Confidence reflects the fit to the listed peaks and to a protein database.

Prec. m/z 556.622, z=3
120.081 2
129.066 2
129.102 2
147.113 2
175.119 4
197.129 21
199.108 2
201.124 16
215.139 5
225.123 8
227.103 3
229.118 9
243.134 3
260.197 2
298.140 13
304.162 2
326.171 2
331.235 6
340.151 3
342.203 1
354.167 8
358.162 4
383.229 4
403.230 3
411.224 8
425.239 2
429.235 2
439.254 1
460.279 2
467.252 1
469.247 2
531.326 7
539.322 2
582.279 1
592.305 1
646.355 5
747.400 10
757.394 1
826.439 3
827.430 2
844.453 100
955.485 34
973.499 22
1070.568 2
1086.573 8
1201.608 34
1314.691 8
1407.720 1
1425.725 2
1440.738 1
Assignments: y1 +R = 175.119 | y2 +E = 304.162 | y3 +V = 403.230 | y4 +K = 531.326 | y5 +D = 646.355 | y6 +T = 747.400 | y7 +P = 844.453 | y8 +E = 973.499 | y9 +I = 1086.573 | y10 +D = 1201.608 | y11 +I = 1314.691 | y12 +E(-h2o) = 1425.725 | b2 +EI = 243.134 | b3 +E(-h2o) = 354.167 | b4 +I = 467.252 | b5 +D = 582.279 | y7-18 = 826.439 | y7-17 = 827.430 | y8-18 = 955.485 | y10-18^2 = 592.305 | y12-18 = 1407.720 | b2-18 = 225.123 | a2 = 215.139 | a3 = 326.171 | a4 = 439.254 | internal PT = 199.108 | internal ID-28 = 201.124 | internal EP = 227.103 | internal ID = 229.118 | internal E(-h2o)ID = 340.151 | internal IDI = 342.203 | internal DIE = 358.162
Peptide: EIE(-h2o)IDIEPTDKVER, probability 70% or EIEID(-h2o)IEPTDKVER, probability 15%
Neutral mass: 1666.844 Da

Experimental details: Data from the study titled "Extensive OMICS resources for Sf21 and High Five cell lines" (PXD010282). The study's record names Spodoptera frugiperda and Trichoplusia ni. Recorded for this sample: strain: High Five; material: cells; extract: tryptic peptides, high pH reversed-phase prefractionated; method: MaxQuant Andromeda peak list, HCD FTMS. Proteolytic enzyme: trypsin. Processing: isotope clusters collapsed and converted to charge 1; other peaks left as measured.